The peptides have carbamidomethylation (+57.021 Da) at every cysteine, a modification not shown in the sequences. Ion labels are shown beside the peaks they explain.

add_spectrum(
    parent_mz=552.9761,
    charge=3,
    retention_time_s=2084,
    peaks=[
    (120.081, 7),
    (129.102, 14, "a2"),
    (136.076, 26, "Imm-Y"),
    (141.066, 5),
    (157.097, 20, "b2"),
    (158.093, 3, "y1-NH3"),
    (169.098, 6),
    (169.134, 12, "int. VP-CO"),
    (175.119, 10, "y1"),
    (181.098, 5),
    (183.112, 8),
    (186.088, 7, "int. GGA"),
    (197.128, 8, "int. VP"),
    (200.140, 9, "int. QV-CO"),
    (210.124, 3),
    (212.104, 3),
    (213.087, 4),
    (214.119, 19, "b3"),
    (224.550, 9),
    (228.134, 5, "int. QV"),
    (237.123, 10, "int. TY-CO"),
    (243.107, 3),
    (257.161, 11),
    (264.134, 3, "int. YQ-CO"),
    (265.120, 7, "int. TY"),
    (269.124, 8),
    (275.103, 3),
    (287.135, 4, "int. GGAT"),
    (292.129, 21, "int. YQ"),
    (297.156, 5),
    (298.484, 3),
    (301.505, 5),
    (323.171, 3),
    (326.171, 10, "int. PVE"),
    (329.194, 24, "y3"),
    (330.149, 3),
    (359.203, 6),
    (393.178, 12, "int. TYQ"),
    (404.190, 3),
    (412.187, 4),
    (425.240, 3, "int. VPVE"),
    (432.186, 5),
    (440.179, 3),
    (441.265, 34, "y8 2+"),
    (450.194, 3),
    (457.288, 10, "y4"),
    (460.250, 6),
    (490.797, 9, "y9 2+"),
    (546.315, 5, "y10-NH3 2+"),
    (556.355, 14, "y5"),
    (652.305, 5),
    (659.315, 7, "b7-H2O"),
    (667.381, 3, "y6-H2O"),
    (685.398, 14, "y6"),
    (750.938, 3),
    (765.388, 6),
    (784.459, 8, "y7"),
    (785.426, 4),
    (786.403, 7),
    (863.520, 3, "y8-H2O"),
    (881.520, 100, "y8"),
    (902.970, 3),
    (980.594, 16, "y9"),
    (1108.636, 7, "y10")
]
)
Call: VGGATYQVPVEVKPGR
Reliability: 0.99
PTMs: none
Calculated mass: 1655.8995 Da
Error: +4.2 ppm
Matched intensity: 75%
Backbone bonds with an ion: 11 of 15
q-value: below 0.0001
Precursor neutral mass: 1655.906 Da
Residues whose order the peaks leave open: V1-G2, A4-Y6, P14-G15

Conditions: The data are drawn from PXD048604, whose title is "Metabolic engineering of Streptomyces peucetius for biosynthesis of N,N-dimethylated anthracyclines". Species sampled: Streptomyces peucetius subsp. caesius. Proteolytic enzyme: trypsin. Instrument = Q Exactive HF; fragmentation = HCD.